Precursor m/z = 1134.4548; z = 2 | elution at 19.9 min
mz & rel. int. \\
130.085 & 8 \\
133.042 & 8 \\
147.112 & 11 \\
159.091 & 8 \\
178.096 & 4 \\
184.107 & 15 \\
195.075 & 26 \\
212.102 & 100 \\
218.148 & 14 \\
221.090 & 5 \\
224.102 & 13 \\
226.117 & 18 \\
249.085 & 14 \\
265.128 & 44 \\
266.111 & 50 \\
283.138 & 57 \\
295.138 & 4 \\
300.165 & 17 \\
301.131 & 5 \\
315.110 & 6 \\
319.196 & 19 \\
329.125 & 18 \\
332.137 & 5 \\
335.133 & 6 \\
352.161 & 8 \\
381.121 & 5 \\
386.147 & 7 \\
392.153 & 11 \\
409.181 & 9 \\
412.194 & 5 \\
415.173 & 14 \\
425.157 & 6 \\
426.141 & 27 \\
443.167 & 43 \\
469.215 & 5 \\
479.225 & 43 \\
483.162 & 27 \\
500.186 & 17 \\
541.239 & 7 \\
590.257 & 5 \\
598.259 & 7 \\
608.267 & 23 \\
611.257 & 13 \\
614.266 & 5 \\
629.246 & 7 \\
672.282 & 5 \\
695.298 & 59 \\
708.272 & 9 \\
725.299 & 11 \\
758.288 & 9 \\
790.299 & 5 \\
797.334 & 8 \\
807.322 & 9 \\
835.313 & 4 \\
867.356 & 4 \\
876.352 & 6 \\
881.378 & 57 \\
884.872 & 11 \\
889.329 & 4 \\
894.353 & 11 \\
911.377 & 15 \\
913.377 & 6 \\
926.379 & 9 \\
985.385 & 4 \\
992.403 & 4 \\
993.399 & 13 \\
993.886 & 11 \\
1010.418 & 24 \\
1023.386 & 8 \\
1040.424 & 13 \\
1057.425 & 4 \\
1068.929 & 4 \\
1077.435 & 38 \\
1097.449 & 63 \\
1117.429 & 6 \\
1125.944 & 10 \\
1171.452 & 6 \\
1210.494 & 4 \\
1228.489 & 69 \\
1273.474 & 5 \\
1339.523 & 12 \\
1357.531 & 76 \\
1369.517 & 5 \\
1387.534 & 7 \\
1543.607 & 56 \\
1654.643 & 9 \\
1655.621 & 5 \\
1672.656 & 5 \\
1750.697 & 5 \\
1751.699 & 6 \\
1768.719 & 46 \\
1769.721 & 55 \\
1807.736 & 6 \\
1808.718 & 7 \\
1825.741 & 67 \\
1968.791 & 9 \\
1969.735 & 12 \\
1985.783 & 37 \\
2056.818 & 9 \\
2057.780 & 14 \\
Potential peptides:
* NPAC[Carbamidomethyl]GPQWEMSEWSEC[Carbamidomethyl]TAK	0.99
Molecular formula: C95H138N26O33S3
Theoretical neutral mass: 2266.9082 Da
Precursor mass error: -5.8 ppm
Explained intensity: 84%
Source protein: ADAMTS-like protein 2 (Adamtsl2, Q7TSK7)
Residues: 688-706
Organism: Mus musculus
Observed mass: 2266.895 Da
Fragment ions: 212.102 [b2], 1357.531 [y11], 1228.489 [y10], 1825.741 [y15], 1097.449 [y9], 695.298 [y6], 881.378 [y7], 283.138 [b3], 1543.607 [y12], 1769.721 [y14 iso1], 266.111 [b3-NH3], 1768.719 [y14], 265.128 [b3-H2O], 443.167 [b4], 479.225 [y4], 1077.435 [y18++], 1985.783 [y16], 483.162 [b5-NH3], 426.141 [b4-NH3], 195.075 [b2-NH3], 1010.418 [y8], 608.267 [y5], 319.196 [y3], 226.117 [int. PQ], 329.125 [int. PAC[Carbamidomethyl]], 500.186 [b5], 184.107 [a2], 911.377 [b8], 415.173 [a4], 218.148 [y2], 611.257 [int. PAC[Carbamidomethyl]GPQ], 1040.424 [b9], 1339.523 [y11-H2O], 894.353 [b8-NH3], 725.299 [b7], 147.112 [y1], 1125.944 [p-NH3++], 708.272 [b7-NH3], 2056.818 [y17], 1654.643 [y13-NH3], 159.091 [immonium W], 1023.386 [b9-NH3], 130.085 [y1-NH3], 133.042 [immonium C(cam)], 386.147 [int. PAC[Carbamidomethyl]G], 1808.718 [y15-NH3], 1387.534 [b12], 541.239 [int. PQWE], 1751.699 [y14-NH3], 1171.452 [b10], 425.157 [b4-H2O], 876.352 [y14-NH3++], 315.110 [int. C[Carbamidomethyl]GP], 1807.736 [y15-H2O], 913.377 [y15++], 412.194 [int. PQW], 1369.517 [b12-H2O], 590.257 [y5-H2O], 469.215 [int. GPQW], 1750.697 [y14-H2O], 1068.929 [y18-NH3++], 992.403 [y8-H2O]

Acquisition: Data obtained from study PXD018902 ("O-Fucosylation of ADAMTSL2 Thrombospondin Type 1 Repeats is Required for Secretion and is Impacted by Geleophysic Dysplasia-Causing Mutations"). The sample is from Mus musculus. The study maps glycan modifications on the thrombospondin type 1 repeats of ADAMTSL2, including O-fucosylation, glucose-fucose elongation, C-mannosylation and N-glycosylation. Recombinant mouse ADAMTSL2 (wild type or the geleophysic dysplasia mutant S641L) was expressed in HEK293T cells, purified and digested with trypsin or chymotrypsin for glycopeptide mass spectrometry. Sample conditions: strain: HEK293T (expression host); material: purified recombinant ADAMTSL2-Myc-6xHis protein. The digesting enzyme was trypsin. MS2 spectra: HCD, acquired on Q Exactive.